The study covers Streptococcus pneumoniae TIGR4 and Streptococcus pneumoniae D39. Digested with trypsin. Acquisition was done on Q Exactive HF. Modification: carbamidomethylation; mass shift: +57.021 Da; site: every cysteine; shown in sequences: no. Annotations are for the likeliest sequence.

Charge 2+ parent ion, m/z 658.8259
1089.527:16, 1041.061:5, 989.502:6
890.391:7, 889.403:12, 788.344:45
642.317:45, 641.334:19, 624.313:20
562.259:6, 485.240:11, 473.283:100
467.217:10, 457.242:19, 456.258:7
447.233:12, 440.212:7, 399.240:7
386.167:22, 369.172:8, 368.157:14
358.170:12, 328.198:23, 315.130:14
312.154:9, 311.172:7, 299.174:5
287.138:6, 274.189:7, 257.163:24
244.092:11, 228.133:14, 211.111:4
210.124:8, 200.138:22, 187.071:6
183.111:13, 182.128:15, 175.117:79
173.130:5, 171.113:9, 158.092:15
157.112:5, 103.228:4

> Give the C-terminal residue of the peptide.
Arginine (R).

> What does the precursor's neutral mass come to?
In daltons, 1315.637, from (m/z − 1.00728) × 2.

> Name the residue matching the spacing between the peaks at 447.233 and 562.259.
Taking the difference yields 115.026, in agreement with aspartate (D), residue mass 115.027.

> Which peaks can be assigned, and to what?
175.117 → y1 +R
447.233 → y4 +SQG
562.259 → y5 +D
788.344 → y7 +PE
889.403 → y8 +T
1089.527 → y10 +TV
228.133 → b2 +QV
158.092 → y1-NH3
386.167 → y7-NH3++
210.124 → b2-H2O
211.111 → b2-NH3
311.172 → b3-H2O
312.154 → b3-NH3
200.138 → a2

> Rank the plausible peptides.
QVTVTPEDSQGR
Certainty: 0.99
Runners-up: nothing close

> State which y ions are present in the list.
y1, y4, y5, y7, y8 and y10.

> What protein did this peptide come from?
Putative zinc metalloprotease spr0242 (spr0242, Q8DRB1, Streptococcus pneumoniae), residues 266 to 277.